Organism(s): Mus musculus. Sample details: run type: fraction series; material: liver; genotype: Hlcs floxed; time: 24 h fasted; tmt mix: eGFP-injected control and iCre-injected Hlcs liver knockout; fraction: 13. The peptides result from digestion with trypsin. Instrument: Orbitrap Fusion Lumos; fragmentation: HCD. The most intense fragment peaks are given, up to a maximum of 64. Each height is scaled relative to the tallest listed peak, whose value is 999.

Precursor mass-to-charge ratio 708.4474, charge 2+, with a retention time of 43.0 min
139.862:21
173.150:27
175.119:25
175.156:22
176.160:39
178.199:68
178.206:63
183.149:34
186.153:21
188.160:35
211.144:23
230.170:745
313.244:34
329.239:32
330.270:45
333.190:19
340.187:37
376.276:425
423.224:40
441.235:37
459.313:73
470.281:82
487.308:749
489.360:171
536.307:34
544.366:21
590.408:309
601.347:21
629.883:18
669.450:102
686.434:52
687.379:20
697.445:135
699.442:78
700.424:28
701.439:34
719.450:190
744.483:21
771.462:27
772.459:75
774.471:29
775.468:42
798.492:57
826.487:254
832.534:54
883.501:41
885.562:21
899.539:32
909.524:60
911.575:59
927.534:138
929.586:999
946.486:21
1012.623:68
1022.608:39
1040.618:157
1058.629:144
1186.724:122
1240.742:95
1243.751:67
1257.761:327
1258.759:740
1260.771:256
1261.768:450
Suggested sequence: [TMT6plex]-KEPLETLK[TMT6plex] (confidence 0.65) or K[TMT6plex]EPLETLK[TMT6plex] (confidence 0.35)
Localization is not certain.
Measured neutral mass: 1414.880 Da
Identified fragments (first sequence): [(183.149, "internal PL-28"), (211.144, "internal PL"), (230.170, "cleaved tag"), (330.270, "a(1)"), (340.187, "internal EPL"), (376.276, "y(1)"), (441.235, "internal PLET"), (459.313, "a(2)"), (470.281, "b(2)-17"), (487.308, "b(2)"), (489.360, "y(2)"), (590.408, "y(3)"), (669.450, "a(4)"), (697.445, "b(4)"), (699.442, "prec-18^2"), (701.439, "y(4)-18"), (719.450, "y(4)"), (798.492, "a(5)"), (826.487, "b(5)"), (832.534, "y(5)"), (899.539, "a(6)"), (909.524, "b(6)-18"), (911.575, "y(6)-18"), (927.534, "b(6)"), (929.586, "y(6)"), (1012.623, "a(7)"), (1022.608, "b(7)-18"), (1040.618, "b(7)"), (1058.629, "y(7)")]